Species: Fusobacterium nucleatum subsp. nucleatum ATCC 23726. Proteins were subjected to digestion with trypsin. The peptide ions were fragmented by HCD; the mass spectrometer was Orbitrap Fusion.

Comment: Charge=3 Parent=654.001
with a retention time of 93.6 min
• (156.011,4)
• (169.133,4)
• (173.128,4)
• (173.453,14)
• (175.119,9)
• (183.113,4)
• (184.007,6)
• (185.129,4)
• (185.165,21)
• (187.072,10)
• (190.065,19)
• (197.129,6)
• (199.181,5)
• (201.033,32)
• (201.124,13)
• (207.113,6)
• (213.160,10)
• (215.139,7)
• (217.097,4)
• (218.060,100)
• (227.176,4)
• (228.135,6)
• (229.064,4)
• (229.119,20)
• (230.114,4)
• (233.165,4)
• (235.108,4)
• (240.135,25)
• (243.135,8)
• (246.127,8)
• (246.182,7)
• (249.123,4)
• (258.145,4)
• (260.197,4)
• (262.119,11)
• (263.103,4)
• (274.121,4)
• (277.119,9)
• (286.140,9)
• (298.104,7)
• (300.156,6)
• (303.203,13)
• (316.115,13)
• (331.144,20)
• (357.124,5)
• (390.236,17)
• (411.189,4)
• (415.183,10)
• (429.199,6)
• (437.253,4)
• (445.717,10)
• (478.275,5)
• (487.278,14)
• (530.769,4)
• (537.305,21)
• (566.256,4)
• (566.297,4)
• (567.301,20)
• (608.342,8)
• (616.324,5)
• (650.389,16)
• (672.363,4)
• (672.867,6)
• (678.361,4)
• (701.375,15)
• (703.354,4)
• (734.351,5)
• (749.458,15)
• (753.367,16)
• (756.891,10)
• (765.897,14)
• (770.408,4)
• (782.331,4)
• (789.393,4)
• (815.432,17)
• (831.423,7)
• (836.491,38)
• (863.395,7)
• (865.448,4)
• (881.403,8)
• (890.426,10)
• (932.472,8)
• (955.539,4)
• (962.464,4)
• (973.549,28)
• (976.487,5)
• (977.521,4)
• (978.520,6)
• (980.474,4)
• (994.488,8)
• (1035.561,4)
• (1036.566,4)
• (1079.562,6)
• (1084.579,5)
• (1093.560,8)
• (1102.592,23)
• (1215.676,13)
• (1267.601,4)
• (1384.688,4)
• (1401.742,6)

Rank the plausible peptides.
GC[Carbamidomethyl]IVEGEIEHSVIFSGVK (very strong, 99%)

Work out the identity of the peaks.
185.165 IV-CO internal, 187.072 EG internal, 190.065 a2, 201.124 VE-CO internal, 207.113 FS-CO internal, 213.160 IV internal, 215.139 EI-CO internal, 217.097 FS-H2O internal, 218.060 b2, 229.119 VE internal, 235.108 FS internal, 243.135 EI internal, 246.127 C[Carbamidomethyl]I-CO internal, 246.182 y2, 274.121 C[Carbamidomethyl]I internal, 286.140 VEG internal, 298.104 EGE-H2O internal, 300.156 GEI internal, 303.203 y3, 316.115 EGE internal, 331.144 b3, 390.236 y4, 415.183 VEGE internal, 429.199 EGEI internal, 437.253 HSVI internal, 478.275 y9-H2O²⁺, 487.278 y9²⁺, 537.305 y5, 608.342 y11²⁺, 650.389 y6, 672.867 y12²⁺, 701.375 y13²⁺, 749.458 y7, 756.891 y14-H2O²⁺, 765.897 y14²⁺, 815.432 y15²⁺, 836.491 y8, 955.539 y9-H2O, 973.549 y9, 1084.579 y10-H2O, 1102.592 y10, 1215.676 y11, 1401.742 y13

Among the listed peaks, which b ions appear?
b2 and b3.